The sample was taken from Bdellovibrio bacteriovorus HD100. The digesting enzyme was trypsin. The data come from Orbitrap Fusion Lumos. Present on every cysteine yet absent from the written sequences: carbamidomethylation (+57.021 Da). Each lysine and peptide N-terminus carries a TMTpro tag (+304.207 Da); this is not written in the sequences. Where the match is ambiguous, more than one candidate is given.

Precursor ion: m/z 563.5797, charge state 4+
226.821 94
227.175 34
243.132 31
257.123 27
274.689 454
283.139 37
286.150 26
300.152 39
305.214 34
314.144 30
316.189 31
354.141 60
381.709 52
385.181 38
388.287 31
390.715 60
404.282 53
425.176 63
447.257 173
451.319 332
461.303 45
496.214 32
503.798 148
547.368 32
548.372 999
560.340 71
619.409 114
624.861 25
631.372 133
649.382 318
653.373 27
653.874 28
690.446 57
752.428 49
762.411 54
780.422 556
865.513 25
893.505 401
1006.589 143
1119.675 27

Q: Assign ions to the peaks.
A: 227.175 internal II, 243.132 internal LE, 257.123 internal AGGA, 274.689 y(2)(2+), 305.214 intact tag, 404.282 b(1), 451.319 y(1), 461.303 b(2), 548.372 y(2), 619.409 y(3), 631.372 b(4)-H2O, 649.382 b(4), 690.446 y(4), 752.428 a(5), 762.411 b(5)-H2O, 780.422 b(5), 865.513 a(6), 893.505 b(6), 1006.589 b(7), 1119.675 b(8)

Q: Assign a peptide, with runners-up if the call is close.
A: VGSTMIILEGAGGAAAPK, very strong

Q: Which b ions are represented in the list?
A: b1, b2, b4, b5, b6, b7 and b8.

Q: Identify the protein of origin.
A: Dihydrolipoamide acetyltransferase component of pyruvate dehydrogenase complex (pdhC, Q6MPR6), residues 186 to 203.

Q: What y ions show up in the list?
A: y1, y2, y3 and y4.